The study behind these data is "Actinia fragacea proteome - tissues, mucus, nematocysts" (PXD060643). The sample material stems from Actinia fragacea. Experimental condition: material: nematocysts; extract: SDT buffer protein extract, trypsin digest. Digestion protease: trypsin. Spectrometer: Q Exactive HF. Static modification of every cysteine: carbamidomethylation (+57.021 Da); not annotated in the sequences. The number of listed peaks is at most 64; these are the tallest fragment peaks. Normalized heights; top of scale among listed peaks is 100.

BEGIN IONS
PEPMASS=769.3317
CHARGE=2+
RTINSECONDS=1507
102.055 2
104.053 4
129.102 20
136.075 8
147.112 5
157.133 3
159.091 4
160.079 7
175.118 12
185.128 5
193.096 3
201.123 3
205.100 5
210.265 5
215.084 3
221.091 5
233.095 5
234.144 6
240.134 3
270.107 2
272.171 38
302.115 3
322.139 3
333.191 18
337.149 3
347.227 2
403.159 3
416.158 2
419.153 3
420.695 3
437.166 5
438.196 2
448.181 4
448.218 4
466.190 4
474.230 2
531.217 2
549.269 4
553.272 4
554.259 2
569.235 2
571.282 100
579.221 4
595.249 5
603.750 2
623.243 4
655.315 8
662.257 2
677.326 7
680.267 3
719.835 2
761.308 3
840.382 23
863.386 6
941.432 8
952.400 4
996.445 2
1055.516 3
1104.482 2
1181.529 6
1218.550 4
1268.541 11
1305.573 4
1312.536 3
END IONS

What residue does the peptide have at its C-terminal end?
Arginine (R)

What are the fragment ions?
175.12: y1 +R
474.23: y4 +PSD
571.28: y5 +P
840.38: y8 +PGD
420.70: y8++
941.43: y9 +T
1305.57: y13
233.10: b2 +MT
553.27: y5-H2O
554.26: y5-NH3
215.08: b2-H2O
302.12: b3-H2O
416.16: b5-H2O
579.22: b6-H2O
680.27: b7-H2O
205.10: a2
193.10: internal-GY-CO
221.09: internal-GY
270.11: internal-PGD
322.14: internal-GYT
104.05: imm M
136.08: imm Y

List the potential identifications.
MTSGGYTPGDPPSDR
Reliability: confident, 99%
Also possible: -

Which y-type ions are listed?
y1, y4, y5, y8, y9 and y13.